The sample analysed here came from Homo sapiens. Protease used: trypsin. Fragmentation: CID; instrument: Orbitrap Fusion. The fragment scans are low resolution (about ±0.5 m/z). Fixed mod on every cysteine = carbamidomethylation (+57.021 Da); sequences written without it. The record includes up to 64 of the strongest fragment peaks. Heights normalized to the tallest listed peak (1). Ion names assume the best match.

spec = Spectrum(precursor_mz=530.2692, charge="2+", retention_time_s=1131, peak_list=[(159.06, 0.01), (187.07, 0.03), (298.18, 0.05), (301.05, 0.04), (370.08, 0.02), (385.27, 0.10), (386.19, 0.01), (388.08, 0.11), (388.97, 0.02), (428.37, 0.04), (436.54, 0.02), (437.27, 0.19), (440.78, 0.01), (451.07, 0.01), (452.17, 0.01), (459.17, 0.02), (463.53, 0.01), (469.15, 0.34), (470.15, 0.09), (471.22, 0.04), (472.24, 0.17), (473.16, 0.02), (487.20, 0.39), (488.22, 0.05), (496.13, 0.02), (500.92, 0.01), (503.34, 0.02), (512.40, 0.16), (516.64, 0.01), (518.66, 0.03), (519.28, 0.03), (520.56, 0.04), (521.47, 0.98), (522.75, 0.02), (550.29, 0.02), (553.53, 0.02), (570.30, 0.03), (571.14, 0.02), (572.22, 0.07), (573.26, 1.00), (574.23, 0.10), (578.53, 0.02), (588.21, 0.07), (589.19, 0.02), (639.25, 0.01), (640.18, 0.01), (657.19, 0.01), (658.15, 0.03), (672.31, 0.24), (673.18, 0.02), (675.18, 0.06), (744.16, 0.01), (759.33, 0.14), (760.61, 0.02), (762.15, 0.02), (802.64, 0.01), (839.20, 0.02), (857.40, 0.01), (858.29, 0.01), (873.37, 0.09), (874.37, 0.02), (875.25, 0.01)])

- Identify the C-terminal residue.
  R = arginine.

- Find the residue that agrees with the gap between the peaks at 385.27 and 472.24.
  Measured gap 86.97 versus residue mass 87.03: a match to serine (S).

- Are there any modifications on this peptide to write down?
  Yes. Mods: a heavy SILAC label on R10.

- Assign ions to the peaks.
  y2 298.18
y3 385.27
y4 472.24
y5 573.26
y6 672.31
y7 759.33
y8 873.37
y8++ 437.27
b2 187.07
b3 301.05
b4 388.08
b5 487.20
b6 588.21
b7 675.18
b8 762.15
b4-H2O 370.08
b5-H2O 469.15
b6-H2O 570.30
b7-NH3 658.15
a5 459.17
parent-H2O++ 521.47
y3 iso1 386.19
b4 iso1 388.97
y4 iso1 473.16
b5 iso1 488.22
y5 iso1 574.23
b6 iso1 589.19
y6 iso1 673.18
y8 iso1 874.37

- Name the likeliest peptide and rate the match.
  * DANSVTSSLR[Label:13C(6)15N(4)] (confidence 99%)

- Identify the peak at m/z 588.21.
  Ion: b6. m/z: 588.21. Corresponds to the first 6 residues (DANSVT), charge 1+.

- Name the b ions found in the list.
  b2, b3, b4, b5, b6, b7 and b8.

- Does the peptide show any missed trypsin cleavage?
  The peptide contains none.

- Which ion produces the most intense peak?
  The peak at m/z 573.26 is assigned to y5, which represents the last 5 residues (TSSLR), charge 1+.